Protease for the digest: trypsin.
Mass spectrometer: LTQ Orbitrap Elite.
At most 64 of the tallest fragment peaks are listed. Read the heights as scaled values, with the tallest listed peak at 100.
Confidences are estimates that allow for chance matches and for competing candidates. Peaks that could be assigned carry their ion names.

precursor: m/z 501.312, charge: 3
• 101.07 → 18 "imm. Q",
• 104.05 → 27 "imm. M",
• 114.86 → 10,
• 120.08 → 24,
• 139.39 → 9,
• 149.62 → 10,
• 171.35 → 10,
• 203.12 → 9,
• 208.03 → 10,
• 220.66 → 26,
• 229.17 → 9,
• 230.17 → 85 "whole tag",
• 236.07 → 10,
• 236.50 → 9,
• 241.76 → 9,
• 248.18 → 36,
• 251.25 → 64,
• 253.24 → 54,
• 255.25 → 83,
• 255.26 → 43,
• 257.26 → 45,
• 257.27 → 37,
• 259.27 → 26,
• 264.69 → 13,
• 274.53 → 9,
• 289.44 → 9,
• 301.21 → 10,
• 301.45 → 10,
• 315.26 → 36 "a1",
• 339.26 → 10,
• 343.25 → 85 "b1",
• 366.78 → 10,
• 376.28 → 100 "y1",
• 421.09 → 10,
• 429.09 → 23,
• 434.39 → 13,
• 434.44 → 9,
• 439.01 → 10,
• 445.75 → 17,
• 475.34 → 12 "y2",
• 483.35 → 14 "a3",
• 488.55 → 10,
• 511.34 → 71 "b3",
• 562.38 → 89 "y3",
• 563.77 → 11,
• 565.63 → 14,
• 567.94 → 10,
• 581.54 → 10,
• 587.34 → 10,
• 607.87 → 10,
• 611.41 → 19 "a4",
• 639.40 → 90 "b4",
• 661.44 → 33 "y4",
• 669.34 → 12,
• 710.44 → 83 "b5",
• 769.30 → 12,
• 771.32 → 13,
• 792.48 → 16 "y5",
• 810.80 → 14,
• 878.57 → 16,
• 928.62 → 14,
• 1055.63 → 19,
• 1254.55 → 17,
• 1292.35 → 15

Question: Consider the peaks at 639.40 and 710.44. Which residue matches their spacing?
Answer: The gap equals 71.04 and corresponds to alanine (A), which has a residue mass of 71.04.

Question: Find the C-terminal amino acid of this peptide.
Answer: Lysine [K].

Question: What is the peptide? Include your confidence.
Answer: (tmt)-LPAQAMVSVK(tmt)
Match confidence: almost certain

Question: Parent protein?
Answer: Kynurenine 3-monooxygenase (KMO, A0A3Q2CHD3), residues 283 to 292.